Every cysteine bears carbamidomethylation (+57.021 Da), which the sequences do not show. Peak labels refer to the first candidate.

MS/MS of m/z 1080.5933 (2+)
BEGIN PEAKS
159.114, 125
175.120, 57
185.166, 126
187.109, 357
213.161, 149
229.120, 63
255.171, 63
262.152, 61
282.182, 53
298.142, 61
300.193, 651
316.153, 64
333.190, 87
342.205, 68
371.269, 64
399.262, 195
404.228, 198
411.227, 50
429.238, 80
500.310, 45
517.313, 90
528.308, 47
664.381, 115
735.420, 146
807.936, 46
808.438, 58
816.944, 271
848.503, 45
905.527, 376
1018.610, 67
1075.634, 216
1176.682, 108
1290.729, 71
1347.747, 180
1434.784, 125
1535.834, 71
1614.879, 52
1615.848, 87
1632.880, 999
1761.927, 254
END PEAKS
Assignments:
  159.11 a2
  175.12 y1
  185.17 internal VL-28
  187.11 b2
  213.16 internal VL
  229.12 internal VE
  262.15 y2
  282.18 b3-18
  300.19 b3
  333.19 y3
  342.21 internal LVE
  371.27 a4
  399.26 b4
  404.23 y4
  500.31 a5
  517.31 y5
  528.31 b5
  664.38 y6
  735.42 y7
  807.94 y17-18(2+)
  808.44 y17-17(2+)
  816.94 y17(2+)
  848.50 y8
  905.53 y9
  1018.61 y10
  1075.63 y11
  1176.68 y12
  1290.73 y13
  1347.75 y14
  1434.78 y15
  1535.83 y16
  1614.88 y17-18
  1615.85 y17-17
  1632.88 y17
  1761.93 y18
Candidates:
1) SVLVEPTSGNTGIGLAFIAASR, 99%
Modified residues: none | Precursor error: +6.2 ppm | Intensity explained: 95% | Backbone bonds with an ion: 20 of 21 | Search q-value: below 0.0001 | Precursor neutral mass: 2159.172 Da | Residues the ladder does not order: S1-V2

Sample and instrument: The specimen is from Arabidopsis thaliana. Recorded for this sample: strain: Col-0; genotype: wild type; material: seedlings (cotyledons); treatment: lincomycin; time: 6 days after sowing; extract: soluble protein fraction. Proteolysis: trypsin. Source instrument: Q Exactive.